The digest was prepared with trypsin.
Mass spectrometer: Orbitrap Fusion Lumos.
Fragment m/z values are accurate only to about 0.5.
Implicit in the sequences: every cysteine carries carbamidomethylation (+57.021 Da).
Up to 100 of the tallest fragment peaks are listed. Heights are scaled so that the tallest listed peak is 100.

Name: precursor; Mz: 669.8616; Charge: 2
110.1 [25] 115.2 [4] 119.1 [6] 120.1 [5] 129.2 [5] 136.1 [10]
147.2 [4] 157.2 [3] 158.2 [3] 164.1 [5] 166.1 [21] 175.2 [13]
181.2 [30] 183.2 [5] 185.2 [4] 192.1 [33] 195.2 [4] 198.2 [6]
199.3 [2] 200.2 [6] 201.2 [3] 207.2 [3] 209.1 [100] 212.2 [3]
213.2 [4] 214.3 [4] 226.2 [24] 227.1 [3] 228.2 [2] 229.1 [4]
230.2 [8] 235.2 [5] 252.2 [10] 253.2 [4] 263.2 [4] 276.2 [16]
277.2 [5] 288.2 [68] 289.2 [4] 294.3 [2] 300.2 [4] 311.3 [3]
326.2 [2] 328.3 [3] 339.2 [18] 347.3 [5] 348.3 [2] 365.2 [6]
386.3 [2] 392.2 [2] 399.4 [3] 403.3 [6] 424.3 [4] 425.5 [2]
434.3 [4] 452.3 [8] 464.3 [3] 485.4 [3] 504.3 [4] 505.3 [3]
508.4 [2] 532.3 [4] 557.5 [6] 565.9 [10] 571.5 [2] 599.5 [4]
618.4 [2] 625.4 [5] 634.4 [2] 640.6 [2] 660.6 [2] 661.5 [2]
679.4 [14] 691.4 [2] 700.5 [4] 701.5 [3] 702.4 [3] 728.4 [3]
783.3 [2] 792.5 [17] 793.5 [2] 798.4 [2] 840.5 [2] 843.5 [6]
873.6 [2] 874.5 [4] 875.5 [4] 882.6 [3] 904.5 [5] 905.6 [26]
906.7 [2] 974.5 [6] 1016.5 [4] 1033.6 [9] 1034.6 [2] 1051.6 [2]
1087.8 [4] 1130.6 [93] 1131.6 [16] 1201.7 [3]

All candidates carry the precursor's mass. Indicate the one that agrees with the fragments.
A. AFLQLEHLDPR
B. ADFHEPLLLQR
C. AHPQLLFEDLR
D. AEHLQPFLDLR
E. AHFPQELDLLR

C: AHPQLLFEDLR.

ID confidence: 0.99
Explained peaks:
imm(H): 110.1
y1-H2O+: 157.2
y1+: 175.2
a2+: 181.2
b2+: 209.1
y2+: 288.2
y3-NH3+: 386.3
y3+: 403.3
b4+: 434.3
y4+: 532.3
y9++: 565.9
b6+: 660.6
y5+: 679.4
y6+: 792.5
y6+ isotope: 793.5
y7+: 905.6
y7+ isotope: 906.7
y8+: 1033.6
b9+: 1051.6
y9+: 1130.6
y9+ isotope: 1131.6